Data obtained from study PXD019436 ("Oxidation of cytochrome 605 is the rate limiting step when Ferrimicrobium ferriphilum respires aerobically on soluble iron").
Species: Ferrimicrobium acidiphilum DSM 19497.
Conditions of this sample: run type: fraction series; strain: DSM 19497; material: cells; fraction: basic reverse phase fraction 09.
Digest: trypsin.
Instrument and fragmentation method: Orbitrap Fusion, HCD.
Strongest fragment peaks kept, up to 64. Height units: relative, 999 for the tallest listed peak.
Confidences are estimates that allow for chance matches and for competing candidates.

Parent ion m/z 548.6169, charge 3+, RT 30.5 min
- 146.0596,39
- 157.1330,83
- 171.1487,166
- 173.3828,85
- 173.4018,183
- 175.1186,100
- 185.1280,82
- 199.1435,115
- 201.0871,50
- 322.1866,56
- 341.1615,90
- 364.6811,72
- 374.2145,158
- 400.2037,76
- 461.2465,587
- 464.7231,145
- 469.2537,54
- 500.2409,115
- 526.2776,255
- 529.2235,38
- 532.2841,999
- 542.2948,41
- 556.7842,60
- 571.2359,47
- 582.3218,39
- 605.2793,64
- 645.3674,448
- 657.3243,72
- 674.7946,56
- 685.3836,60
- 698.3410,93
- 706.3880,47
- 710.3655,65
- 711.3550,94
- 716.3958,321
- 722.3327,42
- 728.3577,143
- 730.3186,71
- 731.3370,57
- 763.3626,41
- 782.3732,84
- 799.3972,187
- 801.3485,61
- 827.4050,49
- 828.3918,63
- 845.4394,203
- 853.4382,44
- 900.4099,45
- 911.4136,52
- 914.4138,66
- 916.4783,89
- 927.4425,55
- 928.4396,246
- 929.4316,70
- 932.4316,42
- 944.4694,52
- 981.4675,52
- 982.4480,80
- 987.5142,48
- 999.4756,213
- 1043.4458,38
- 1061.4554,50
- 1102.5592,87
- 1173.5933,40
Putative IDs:
* VVNSAADAAEALASAQR, probability 0.99
PTMs: none
Explained intensity: 64%
Source protein: biotin carboxylase (accA1, A0A0D8FYI1)
Protein's organism: Ferrimicrobium acidiphilum
Fragment assignments: y5 (532.2841); y4 (461.2465); y6 (645.3674); y7 (716.3958); b10 (928.4396); b11 (999.4756); y8 (845.4394); b9 (799.3972); a2 (171.1487); y3 (374.2145); b8 (728.3577); b2 (199.1435); y1 (175.1186); y9 (916.4783); y11 (1102.5592); b9-NH3 (782.3732); int AL-CO (157.1330); int AL (185.1280); b11-NH3 (982.4480); b7 (657.3243); b11-H2O (981.4675); b10-NH3 (911.4136); int AE (201.0871); y10 (987.5142); b6 (542.2948); y12 (1173.5933)